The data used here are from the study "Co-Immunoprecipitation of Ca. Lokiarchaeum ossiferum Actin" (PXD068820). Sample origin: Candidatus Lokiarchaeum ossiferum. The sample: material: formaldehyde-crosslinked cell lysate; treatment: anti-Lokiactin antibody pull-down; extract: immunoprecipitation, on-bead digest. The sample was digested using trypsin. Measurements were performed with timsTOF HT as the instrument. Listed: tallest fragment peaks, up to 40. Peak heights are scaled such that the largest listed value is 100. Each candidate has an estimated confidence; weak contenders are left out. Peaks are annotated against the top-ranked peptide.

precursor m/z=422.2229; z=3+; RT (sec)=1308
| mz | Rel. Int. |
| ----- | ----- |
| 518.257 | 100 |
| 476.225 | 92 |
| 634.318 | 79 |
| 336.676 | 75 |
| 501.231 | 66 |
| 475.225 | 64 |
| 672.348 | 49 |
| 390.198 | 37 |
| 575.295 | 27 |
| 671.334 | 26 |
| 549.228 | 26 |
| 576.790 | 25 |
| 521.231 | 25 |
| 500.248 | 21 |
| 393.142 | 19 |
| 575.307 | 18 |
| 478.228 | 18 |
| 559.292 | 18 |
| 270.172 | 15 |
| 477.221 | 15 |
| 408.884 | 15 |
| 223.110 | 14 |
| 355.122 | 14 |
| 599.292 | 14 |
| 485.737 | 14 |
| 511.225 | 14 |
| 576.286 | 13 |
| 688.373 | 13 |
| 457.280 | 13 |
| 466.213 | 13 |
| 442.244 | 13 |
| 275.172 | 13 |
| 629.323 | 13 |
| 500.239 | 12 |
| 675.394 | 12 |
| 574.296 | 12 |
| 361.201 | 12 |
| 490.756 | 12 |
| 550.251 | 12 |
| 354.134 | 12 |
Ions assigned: y2 275.17, y3 390.20, y4 518.26, y6 688.37, y10^2+ 576.29, b6 634.32, y4-H2O 500.25, y4-NH3 501.23, y6-NH3 671.33, b5-H2O 559.29, int(YDGG) 393.14
ID: LKYDGGIQDQK
Estimated probability: 99%
Also possible: none
PTMs: none | Molecular formula: C55H89N15O19 | Error: +0.8 ppm | Share of listed intensity explained: 38% | Backbone bonds with an ion: 6 of 10 | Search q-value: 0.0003 | Protein's organism: Candidatus Lokiarchaeum | Neutral mass: 1263.647 Da